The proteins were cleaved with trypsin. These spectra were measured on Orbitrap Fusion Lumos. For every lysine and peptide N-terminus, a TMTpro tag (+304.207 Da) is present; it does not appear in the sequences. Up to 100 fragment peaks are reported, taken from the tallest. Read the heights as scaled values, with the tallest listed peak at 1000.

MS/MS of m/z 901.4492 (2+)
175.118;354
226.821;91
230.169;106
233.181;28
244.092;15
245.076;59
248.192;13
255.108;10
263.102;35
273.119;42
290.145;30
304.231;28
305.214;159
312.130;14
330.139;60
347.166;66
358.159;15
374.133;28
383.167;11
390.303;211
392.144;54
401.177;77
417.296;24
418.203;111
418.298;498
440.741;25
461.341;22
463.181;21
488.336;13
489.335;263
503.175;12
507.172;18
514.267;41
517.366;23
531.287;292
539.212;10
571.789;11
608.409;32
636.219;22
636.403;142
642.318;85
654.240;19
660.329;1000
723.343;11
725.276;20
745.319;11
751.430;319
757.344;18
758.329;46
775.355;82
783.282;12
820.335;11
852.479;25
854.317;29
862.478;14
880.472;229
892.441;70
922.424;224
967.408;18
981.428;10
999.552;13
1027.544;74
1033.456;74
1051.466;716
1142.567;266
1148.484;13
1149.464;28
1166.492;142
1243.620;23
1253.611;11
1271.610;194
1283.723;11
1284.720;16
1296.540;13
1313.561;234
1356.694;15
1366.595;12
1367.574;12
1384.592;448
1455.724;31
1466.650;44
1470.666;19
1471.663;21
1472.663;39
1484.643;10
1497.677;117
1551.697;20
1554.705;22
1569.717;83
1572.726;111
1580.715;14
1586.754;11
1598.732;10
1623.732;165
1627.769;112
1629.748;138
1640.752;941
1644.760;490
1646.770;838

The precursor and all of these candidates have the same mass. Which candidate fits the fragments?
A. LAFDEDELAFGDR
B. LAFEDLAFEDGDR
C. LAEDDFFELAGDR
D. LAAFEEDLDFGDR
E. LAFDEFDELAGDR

Candidate E.

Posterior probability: 0.99
Interpreted peaks:
| m/z | ion |
|---|---|
| 175.12 | y1 |
| 244.09 | internal AGD |
| 245.08 | internal DE |
| 263.10 | internal FD |
| 273.12 | y2-17 |
| 290.15 | y2 |
| 305.21 | intact tag |
| 330.14 | y3-17 |
| 347.17 | y3 |
| 358.16 | internal DEL |
| 374.13 | internal FDE-18 |
| 390.30 | a1 |
| 392.14 | internal FDE |
| 401.18 | y4-17 |
| 418.20 | y4 |
| 418.30 | b1 |
| 461.34 | a2 |
| 463.18 | internal AFDE |
| 489.34 | b2 |
| 507.17 | internal DEFD |
| 531.29 | y5 |
| 539.21 | internal FDEF |
| 608.41 | a3 |
| 636.40 | b3 |
| 642.32 | y6-18 |
| 660.33 | y6 |
| 751.43 | b4 |
| 757.34 | y7-18 |
| 758.33 | y7-17 |
| 775.36 | y7 |
| 852.48 | a5 |
| 880.47 | b5 |
| 892.44 | p-18(2+) |
| 922.42 | y8 |
| 1027.54 | b6 |
| 1033.46 | y9-18 |
| 1051.47 | y9 |
| 1142.57 | b7 |
| 1148.48 | y10-18 |
| 1149.46 | y10-17 |
| 1166.49 | y10 |
| 1243.62 | a8 |
| 1271.61 | b8 |
| 1296.54 | y11-17 |
| 1313.56 | y11 |
| 1366.60 | y12-18 |
| 1367.57 | y12-17 |
| 1384.59 | y12 |
| 1455.72 | b10 |
| 1627.77 | b12 |